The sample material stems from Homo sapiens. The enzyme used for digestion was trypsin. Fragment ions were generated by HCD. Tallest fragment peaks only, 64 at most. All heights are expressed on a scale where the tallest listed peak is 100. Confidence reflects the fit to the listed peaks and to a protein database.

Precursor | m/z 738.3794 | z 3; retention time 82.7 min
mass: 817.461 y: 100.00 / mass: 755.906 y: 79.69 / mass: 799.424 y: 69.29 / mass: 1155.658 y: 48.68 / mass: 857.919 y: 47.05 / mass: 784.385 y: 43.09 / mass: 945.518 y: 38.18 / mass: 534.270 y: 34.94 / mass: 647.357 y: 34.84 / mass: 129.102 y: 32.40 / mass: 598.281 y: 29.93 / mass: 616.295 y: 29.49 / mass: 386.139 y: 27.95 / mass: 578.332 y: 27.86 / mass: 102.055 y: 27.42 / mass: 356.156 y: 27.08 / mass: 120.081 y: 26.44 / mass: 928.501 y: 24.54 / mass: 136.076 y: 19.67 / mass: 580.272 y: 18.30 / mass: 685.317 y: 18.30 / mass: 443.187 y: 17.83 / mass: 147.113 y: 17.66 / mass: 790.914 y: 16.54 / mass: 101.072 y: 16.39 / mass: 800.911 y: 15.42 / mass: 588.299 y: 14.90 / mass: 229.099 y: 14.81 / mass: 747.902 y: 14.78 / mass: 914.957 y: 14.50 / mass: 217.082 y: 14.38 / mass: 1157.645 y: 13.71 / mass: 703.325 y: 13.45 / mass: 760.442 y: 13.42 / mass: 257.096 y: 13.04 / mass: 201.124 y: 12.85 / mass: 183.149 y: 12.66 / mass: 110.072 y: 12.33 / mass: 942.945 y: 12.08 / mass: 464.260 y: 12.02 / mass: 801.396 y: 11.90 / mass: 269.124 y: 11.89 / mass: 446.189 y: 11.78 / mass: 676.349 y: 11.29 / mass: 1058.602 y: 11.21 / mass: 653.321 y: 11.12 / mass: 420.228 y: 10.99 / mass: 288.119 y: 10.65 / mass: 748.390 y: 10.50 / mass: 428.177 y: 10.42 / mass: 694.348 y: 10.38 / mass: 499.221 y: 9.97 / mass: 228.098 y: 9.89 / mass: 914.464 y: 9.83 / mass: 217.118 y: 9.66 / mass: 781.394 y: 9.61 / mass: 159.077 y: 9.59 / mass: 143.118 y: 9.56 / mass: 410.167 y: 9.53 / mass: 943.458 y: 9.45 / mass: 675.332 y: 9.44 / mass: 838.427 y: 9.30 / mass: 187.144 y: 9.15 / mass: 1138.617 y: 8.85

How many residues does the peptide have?
The peptide has 22 residues.

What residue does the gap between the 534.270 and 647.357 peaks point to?
They sit 113.087 apart, and that matches leucine or isoleucine (L/I) (residue mass 113.084).

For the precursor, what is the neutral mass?
It comes to 2212.116 Da, via (m/z − 1.00728) × 3.

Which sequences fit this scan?
GTSEAGISPGNSPLQGLINC(cam)LK (confidence 99%)

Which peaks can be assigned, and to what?
y7 at 817.461, y14²⁺ at 755.906, y15²⁺ at 799.424, y10 at 1155.658, y8 at 945.518, y4 at 534.270, y5 at 647.357, y1-H2O at 129.102, b7-H2O at 598.281, b7 at 616.295, y10²⁺ at 578.332, immonium E at 102.055, SPGN internal at 356.156, y8-NH3 at 928.501, b8-H2O at 685.317, y1 at 147.113, y15-NH3²⁺ at 790.914, immonium Q at 101.072, a7 at 588.299, SE internal at 217.082, b8 at 703.325, y6 at 760.442, IS internal at 201.124, PGN internal at 269.124, b5 at 446.189, y9 at 1058.602, y3 at 420.228, SEA internal at 288.119, b5-H2O at 428.177, b3-H2O at 228.098, b2 at 159.077, a8 at 675.332

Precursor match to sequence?
The deviation from the calculated m/z of 738.3792 is +0.3 ppm.

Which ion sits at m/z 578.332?
The signal at m/z 578.332 is annotated y10²⁺: the last 10 residues (PLQGLINCLK), charge 2+.

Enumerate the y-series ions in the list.
y1, y3, y4, y5, y6, y7, y8, y9, y10, y14 and y15.